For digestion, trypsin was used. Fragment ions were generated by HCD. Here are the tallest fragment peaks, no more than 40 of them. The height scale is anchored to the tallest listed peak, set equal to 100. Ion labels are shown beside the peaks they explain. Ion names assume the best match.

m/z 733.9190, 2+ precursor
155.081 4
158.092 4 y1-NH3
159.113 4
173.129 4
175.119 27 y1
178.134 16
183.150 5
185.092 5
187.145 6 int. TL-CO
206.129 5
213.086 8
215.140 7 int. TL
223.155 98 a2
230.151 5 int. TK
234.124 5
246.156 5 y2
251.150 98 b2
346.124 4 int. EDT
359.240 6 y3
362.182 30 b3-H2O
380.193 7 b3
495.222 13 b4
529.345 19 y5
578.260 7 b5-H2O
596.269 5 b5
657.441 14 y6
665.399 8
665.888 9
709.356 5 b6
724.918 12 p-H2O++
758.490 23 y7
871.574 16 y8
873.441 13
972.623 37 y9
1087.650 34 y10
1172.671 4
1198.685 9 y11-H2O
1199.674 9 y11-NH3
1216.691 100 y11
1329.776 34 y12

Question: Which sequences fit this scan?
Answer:
#1 HLEDTLTKGILAR [0.99]

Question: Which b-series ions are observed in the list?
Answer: b2, b3, b4, b5 and b6.

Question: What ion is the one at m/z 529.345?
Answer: Peak m/z 529.345 -> y5: the last 5 residues (GILAR), charge 1+.

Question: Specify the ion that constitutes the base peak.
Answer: Identity of m/z 1216.691: y11 - the last 11 residues (EDTLTKGILAR), charge 1+.